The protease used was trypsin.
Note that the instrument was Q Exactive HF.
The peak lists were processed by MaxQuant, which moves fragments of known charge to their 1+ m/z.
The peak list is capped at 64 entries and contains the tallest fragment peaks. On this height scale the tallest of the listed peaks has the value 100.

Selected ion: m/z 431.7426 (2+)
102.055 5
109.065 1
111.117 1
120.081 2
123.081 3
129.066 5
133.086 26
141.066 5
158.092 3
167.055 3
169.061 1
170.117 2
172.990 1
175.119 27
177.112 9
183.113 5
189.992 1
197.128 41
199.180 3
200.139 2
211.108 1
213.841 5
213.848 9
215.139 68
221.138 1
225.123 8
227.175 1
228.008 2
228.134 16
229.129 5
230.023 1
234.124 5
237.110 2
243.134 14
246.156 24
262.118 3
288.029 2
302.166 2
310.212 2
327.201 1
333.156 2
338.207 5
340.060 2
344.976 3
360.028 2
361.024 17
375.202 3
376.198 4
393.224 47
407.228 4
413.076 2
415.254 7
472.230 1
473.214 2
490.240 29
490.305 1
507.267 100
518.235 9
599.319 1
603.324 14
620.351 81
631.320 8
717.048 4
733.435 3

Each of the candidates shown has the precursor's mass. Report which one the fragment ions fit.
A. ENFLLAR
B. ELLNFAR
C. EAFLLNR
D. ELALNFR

Result: B, ELLNFAR. b and y ion matches: 3 for A, 7 for B, 2 for C and 4 for D.

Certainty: very strong, 99%
Fragment ions:
102.055  a1
120.081  immonium F
158.092  y1-NH3
175.119  y1
199.180  int LL-CO
200.139  int LN-CO
215.139  a2
225.123  b2-H2O
227.175  int LL
228.134  int LN
229.129  y2-NH3
234.124  int NF-CO
243.134  b2
246.156  y2
262.118  int NF
302.166  y5-NH3++
333.156  int NFA
338.207  b3-H2O
375.202  int LNF
376.198  y3-NH3
393.224  y3
490.240  y4-NH3
507.267  y4
599.319  b5-H2O
603.324  y5-NH3
620.351  y5
733.435  y6